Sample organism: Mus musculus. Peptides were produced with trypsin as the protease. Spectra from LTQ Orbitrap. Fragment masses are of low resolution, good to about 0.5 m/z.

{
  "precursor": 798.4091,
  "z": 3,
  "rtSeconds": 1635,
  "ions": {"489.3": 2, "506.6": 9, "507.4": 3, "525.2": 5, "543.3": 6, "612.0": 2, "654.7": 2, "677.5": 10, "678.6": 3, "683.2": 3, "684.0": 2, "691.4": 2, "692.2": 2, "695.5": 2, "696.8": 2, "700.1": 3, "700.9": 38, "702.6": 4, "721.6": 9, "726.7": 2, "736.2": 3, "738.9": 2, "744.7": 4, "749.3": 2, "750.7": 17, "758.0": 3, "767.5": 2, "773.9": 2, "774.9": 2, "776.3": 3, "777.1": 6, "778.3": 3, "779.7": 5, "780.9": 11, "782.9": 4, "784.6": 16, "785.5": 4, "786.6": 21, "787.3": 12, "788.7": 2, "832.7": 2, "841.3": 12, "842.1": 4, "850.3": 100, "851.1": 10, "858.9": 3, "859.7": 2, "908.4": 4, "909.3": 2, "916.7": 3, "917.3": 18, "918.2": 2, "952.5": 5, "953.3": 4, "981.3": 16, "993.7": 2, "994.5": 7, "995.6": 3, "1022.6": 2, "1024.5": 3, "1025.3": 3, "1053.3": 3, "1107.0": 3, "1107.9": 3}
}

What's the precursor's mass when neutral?
That works out to 2392.205 Da: (m/z − 1.00728) × 3.

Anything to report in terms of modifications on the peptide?
Yes, the peptide carries a heavy SILAC label on K9, a heavy SILAC label on R19 and a heavy SILAC label on R25.

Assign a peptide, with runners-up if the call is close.
GSSGGSGAK(+6)PSDTASEATR(+6)PATLNR(+6) (almost certain)

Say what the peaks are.
y6: 677.5
y9++: 506.6
y14++: 758.0
y16++: 850.3
y17++: 917.3
y18++: 952.5
y19++: 981.3
y20++: 1024.5
y22+++: 721.6
y23+++: 750.7
b12: 994.5
b19++: 858.9
b24++: 1107.0
y6 isotope: 678.6
b12 isotope: 995.6

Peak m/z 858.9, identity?
The annotation at m/z 858.9 is b19++, which stands for the first 19 residues (GSSGGSGAKPSDTASEATR), charge 2+.

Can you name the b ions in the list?
b12, b19 and b24.

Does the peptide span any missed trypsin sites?
The peptide contains none.